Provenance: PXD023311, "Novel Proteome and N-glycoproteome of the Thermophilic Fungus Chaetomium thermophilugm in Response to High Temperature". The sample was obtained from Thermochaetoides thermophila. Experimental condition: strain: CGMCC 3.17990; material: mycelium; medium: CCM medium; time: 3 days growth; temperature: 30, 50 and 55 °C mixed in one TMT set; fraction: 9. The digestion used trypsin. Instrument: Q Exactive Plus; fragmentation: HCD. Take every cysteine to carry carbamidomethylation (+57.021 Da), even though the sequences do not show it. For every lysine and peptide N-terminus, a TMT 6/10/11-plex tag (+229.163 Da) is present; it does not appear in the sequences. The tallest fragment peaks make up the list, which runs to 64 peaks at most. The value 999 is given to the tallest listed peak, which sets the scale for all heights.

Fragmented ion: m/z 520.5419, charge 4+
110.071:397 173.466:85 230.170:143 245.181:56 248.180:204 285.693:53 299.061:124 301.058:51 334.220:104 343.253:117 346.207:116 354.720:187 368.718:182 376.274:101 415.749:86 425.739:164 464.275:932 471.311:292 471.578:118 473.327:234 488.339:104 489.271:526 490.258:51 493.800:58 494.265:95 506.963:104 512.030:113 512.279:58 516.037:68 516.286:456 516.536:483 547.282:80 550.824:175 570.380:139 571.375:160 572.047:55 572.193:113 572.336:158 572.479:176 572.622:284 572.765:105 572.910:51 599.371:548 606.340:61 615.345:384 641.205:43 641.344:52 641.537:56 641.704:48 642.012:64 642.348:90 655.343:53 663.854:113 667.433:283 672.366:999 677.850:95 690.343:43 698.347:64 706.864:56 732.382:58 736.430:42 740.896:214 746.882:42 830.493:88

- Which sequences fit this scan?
  LQQHNENYRPPPK
Estimated probability: 99%

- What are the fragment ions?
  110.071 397 immonium H
173.466 85 n/a
230.170 143 whole tag
245.181 56 n/a
248.180 204 n/a
285.693 53 y3(2+)
299.061 124 n/a
301.058 51 n/a
334.220 104 y4(2+)
343.253 117 b1
346.207 116 n/a
354.720 187 n/a
368.718 182 b4(2+)
376.274 101 y1
415.749 86 n/a
425.739 164 b5(2+)
464.275 932 n/a
471.311 292 b2
471.578 118 b9(3+)
473.327 234 y2
488.339 104 n/a
489.271 526 n/a
490.258 51 b6(2+)
493.800 58 y6(2+)
494.265 95 y10(3+)
506.963 104 n/a
512.030 113 n/a
512.279 58 n/a
516.037 68 p-H2O(4+)
516.286 456 p-NH3(4+)
516.536 483 p-NH3(4+) iso1
547.282 80 b7(2+)
550.824 175 y7(2+)
570.380 139 y3
571.375 160 a3
572.047 55 n/a
572.193 113 n/a
572.336 158 n/a
572.479 176 n/a
572.622 284 n/a
572.765 105 n/a
572.910 51 n/a
599.371 548 b3
606.340 61 y8-H2O(2+)
615.345 384 y8(2+)
641.205 43 n/a
641.344 52 n/a
641.537 56 n/a
641.704 48 n/a
642.012 64 n/a
642.348 90 n/a
655.343 53 n/a
663.854 113 y9-NH3(2+)
667.433 283 y4
672.366 999 y9(2+)
677.850 95 n/a
690.343 43 n/a
698.347 64 b9-NH3(2+)
706.864 56 b9(2+)
732.382 58 y10-NH3(2+)
736.430 42 b4
740.896 214 y10(2+)
746.882 42 b10-NH3(2+)
830.493 88 n/a

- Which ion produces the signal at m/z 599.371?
  m/z 599.371 corresponds to b3, i.e. the first 3 residues (LQQ), charge 1+.

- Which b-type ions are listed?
  b1, b2, b3, b4, b5, b6, b7 and b9.

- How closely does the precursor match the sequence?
  The deviation from the calculated m/z of 520.5430 is -2.0 ppm.